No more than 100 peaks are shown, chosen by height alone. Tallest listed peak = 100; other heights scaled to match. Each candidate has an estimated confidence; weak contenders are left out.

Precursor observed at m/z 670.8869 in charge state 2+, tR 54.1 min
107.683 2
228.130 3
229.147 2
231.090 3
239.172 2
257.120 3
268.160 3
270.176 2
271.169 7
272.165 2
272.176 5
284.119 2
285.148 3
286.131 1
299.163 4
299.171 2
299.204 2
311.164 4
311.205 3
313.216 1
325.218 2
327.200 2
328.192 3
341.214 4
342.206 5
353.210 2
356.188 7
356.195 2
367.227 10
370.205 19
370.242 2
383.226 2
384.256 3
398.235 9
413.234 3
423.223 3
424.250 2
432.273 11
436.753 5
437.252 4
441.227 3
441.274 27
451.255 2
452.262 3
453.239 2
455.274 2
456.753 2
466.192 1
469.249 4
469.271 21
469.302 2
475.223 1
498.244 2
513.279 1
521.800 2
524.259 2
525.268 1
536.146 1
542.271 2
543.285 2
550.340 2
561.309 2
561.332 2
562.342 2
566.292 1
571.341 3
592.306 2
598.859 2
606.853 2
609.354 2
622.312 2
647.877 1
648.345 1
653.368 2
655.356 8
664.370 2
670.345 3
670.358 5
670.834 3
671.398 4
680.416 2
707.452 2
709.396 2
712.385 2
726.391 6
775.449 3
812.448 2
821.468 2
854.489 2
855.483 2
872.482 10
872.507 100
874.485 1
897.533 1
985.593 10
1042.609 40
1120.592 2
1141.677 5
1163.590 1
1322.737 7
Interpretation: GAAVGLPLTETLAK [99%]
PTMs: none | Elemental formula: C60H105N15O19 | Backbone bonds with an ion: 8 of 13 | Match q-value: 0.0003 | Order not shown by the fragments: G1-A2, L8-T9, T11-K14
Peak labels: 432.273 y4, 561.332 y5, 775.449 y7, 872.507 y8, 436.753 y8++, 985.593 y9, 1042.609 y10, 521.800 y10++, 1141.677 y11, 571.341 y11++, 606.853 y12++, 299.171 b4, 356.195 b5, 469.271 b6, 854.489 y8-H2O, 451.255 b6-H2O, 341.214 int. AVGL, 437.252 y8++ iso1

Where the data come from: The proteins had been digested by trypsin.